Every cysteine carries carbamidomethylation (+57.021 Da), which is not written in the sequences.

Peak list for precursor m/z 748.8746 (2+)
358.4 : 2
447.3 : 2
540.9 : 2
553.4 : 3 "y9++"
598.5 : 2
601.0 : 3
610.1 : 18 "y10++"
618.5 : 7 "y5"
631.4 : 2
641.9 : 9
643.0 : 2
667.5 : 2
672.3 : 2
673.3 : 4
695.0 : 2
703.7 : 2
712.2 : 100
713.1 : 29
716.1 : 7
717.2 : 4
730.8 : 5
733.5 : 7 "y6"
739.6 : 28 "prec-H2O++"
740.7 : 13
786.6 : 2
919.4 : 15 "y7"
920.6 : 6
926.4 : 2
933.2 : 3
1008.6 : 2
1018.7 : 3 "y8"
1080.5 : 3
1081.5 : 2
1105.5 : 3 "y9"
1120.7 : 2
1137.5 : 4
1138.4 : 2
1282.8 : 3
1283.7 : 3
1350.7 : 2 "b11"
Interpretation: YDISVWDTNKQK
Chance of being right: 0.99
Modifications: none | Monoisotopic mass: 1495.7307 Da | Intensity explained: 27% | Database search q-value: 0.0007 | Protein: beta-glucosidase (M408DRAFT_18815, A0A0C3BQT7) | Location: 714-725 | Measured neutral mass: 1495.735 Da | Order taken from the database: Y1-D2, T8-Q11

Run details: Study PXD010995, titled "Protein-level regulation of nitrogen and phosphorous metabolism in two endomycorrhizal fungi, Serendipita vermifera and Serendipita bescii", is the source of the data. Sampled organism(s): Serendipita vermifera MAFF 305830. The peptides result from digestion with trypsin. Fragment m/z values are accurate only to about 0.5.